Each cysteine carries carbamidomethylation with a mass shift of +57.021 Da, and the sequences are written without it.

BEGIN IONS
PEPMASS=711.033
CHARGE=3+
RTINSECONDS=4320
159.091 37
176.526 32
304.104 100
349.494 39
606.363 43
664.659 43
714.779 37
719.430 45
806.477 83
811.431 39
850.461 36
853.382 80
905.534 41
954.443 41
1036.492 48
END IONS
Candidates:
1. TGYRDPYTGQSVSLFQALK (prob. 90%)
Molecular formula: C96H147N25O30
Calculated monoisotopic mass: 2130.0746 Da
Bond coverage: 5 of 18
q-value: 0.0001
Protein: Plectin (PLEC, Q15149)
Position in protein: 3240-3258
Organism: Homo sapiens
Observed mass: 2130.077 Da
Specificity: one end was not made by the enzyme
Fragment annotation:
606.363,y(5)
806.477,y(7)
853.382,b(7)
905.534,y(8)
954.443,b(8)

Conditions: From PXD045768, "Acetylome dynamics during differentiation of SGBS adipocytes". Sample organism: Homo sapiens. Conditions of this sample: strain: SGBS; material: differentiating adipocytes (cells); treatment: adipogenic differentiation; extract: acetyl-lysine immunoaffinity enriched peptides. Protein digestion was performed with trypsin. For these measurements the instrument was Q Exactive HF.